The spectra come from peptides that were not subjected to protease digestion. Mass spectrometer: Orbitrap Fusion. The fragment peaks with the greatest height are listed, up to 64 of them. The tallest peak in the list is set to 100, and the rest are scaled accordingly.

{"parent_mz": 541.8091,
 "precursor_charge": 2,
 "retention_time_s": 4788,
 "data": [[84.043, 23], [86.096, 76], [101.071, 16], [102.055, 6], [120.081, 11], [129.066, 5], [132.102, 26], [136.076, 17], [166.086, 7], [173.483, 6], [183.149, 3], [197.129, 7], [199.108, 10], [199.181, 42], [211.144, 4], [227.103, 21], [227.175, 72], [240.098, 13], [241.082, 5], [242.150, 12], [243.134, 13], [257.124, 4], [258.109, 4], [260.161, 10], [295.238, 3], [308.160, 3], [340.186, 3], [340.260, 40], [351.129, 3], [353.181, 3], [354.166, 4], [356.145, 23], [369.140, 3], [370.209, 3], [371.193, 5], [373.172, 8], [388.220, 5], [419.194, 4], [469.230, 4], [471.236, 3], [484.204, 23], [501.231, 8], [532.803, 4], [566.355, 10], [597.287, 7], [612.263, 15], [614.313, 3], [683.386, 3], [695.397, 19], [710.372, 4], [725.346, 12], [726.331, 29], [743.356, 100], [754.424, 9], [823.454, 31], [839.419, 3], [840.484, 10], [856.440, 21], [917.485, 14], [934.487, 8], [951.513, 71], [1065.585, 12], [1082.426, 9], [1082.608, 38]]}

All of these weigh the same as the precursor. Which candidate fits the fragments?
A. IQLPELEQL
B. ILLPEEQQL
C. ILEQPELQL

B, that is, ILLPEEQQL. The matched b and y ions number 5 for A, 11 for B and 7 for C.

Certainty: 99%
Identified fragments: 132.102 = y1, 260.161 = y2, 388.220 = y3, 743.356 = y6, 856.440 = y7, 227.175 = b2, 340.260 = b3, 566.355 = b5, 695.397 = b6, 823.454 = b7, 951.513 = b8, 242.150 = y2-H2O, 243.134 = y2-NH3, 370.209 = y3-H2O, 371.193 = y3-NH3, 725.346 = y6-H2O, 726.331 = y6-NH3, 839.419 = y7-NH3, 934.487 = b8-NH3, 199.181 = a2, 532.803 = precursor-H2O^2+, 1082.608 = precursor, 183.149 = int. LP-CO, 199.108 = int. PE-CO, 211.144 = int. LP, 227.103 = int. PE, 240.098 = int. EQ-H2O, 257.124 = int. QQ, 258.109 = int. EQ, 340.186 = int. LPE, 356.145 = int. PEE, 469.230 = int. LPEE, 484.204 = int. PEEQ, 612.263 = int. PEEQQ, 84.043 = immonium E-H2O, 86.096 = immonium L/I, 101.071 = immonium Q, 102.055 = immonium E